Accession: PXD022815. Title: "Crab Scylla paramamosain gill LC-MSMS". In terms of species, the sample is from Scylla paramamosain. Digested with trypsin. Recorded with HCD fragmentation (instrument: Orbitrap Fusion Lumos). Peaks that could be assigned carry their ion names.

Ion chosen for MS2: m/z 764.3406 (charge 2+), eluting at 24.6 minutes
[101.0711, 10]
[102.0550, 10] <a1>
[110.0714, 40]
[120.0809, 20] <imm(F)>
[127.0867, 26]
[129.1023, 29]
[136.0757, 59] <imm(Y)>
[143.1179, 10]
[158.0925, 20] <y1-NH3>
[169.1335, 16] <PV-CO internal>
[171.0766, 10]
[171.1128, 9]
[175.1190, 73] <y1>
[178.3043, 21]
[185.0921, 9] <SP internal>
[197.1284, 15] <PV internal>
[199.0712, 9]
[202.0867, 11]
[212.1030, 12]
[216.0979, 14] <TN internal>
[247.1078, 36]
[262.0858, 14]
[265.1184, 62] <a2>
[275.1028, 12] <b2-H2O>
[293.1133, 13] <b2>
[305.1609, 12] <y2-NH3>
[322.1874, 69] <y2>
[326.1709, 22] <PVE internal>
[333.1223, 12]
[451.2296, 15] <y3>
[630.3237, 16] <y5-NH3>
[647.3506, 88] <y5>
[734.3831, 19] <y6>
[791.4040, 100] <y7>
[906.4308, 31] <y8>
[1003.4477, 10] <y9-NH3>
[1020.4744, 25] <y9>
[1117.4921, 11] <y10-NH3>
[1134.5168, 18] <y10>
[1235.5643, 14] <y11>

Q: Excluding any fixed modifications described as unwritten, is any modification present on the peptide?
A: No.

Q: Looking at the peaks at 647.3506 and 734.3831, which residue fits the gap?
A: Gap: 87.0325 | Match: serine (S) | Residue mass: 87.0320

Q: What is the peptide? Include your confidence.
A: EYTNNDGSPVEFR
Confidence: very high